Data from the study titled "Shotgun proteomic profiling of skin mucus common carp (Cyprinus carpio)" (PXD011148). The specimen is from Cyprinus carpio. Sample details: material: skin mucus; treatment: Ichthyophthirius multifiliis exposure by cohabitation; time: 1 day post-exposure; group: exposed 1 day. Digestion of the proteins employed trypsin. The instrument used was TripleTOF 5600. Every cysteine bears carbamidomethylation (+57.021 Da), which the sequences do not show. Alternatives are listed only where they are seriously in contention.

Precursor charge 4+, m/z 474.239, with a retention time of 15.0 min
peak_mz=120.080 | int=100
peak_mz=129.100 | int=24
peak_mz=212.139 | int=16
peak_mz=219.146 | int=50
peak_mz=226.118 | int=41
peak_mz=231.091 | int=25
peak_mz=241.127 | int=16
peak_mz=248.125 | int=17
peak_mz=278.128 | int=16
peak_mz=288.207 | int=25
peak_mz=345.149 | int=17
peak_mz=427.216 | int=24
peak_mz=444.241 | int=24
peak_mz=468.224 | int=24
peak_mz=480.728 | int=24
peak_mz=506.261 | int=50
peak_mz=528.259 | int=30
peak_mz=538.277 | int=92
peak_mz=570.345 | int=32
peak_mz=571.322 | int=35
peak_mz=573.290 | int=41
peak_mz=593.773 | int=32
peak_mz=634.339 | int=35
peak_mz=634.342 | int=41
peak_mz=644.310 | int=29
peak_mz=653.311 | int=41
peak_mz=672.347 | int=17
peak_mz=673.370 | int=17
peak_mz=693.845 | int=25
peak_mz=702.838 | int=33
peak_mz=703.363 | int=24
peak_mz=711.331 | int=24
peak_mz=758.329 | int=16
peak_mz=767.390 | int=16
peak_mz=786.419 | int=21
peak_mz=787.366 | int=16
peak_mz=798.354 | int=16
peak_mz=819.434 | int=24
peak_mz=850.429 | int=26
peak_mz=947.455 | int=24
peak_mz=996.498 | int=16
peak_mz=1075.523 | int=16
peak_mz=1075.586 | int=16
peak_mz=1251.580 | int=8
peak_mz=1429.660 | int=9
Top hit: FVDKVTEPQTDM[Oxidation]RPSK
Estimated probability: 90%
Modifications: oxidation on M12 | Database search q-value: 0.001 | Neutral mass: 1892.927 Da | Stretches of unproven order: F1-K4, T6-E7, P8-T10, M12-K16
Fragment ions:
y5: 634.34
y9: 1075.52
y11++: 653.31
y12++: 702.84
b7: 819.43
b10++: 573.29
y7-CH4SO: 786.42
y8-H2O++: 480.73
y10-H2O++: 593.77
y11-H2O++: 644.31
y12-H2O++: 693.85
b5-H2O: 571.32
a2: 219.15
imm. F: 120.08